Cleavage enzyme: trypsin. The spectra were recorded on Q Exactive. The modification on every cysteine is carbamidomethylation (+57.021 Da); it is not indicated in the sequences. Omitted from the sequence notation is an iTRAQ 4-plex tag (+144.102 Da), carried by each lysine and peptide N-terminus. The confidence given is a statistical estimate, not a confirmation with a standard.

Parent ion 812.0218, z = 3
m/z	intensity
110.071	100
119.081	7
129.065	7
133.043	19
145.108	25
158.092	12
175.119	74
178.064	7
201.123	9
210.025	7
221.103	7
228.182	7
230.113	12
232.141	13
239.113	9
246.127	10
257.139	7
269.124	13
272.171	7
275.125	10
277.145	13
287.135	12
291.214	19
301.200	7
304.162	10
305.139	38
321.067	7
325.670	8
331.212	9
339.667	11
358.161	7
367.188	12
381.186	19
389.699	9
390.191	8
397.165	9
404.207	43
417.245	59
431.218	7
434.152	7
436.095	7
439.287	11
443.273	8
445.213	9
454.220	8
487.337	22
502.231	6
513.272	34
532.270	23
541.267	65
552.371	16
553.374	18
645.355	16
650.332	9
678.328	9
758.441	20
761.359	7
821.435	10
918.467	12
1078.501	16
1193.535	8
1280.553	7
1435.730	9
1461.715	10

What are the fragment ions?
175.119 (y1 +R) | 304.162 (y2 +E) | 417.245 (y3 +L) | 532.270 (y4 +D) | 645.355 (y5 +I) | 758.441 (y6 +L) | 918.467 (y7 +C) | 1078.501 (y8 +C) | 1193.535 (y9 +D) | 1280.553 (y10 +S) | 305.139 (b1 +C) | 404.207 (b2 +V) | 541.267 (b3 +H) | 678.328 (b4 +H) | 339.667 (b4^2+) | 390.191 (b5^2+ +T) | 454.220 (b6^2+ +Q) | 158.092 (y1-NH3) | 287.135 (y2-NH3) | 761.359 (b5-H2O) | 381.186 (b5-H2O^2+) | 445.213 (b6-H2O^2+) | 277.145 (a1) | 513.272 (a3) | 650.332 (a4) | 221.103 (int(HT-H2O)) | 230.113 (int(TQ)) | 239.113 (int(HT)) | 275.125 (int(HH)) | 321.067 (int(CC)) | 358.161 (int(DLE)) | 434.152 (int(CCL)) | 436.095 (int(DCC)) | 502.231 (int(CLID)) | 110.071 (immonium H) | 133.043 (immonium C(cam)) | 145.108 (tag ion)

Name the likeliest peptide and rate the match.
CVHHTQCSSDCCLIDLER [0.99]

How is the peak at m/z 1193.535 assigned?
The ion at m/z 1193.535 is y9, corresponding to the last 9 residues (DCCLIDLER), charge 1+.

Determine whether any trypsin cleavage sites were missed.
Missed sites: 0.

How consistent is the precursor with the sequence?
The m/z calculates to 812.0211, so the error is +0.8 ppm.

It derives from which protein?
Colipase-like protein 2 (Clpsl2, Q3UW21), residues 36 to 53.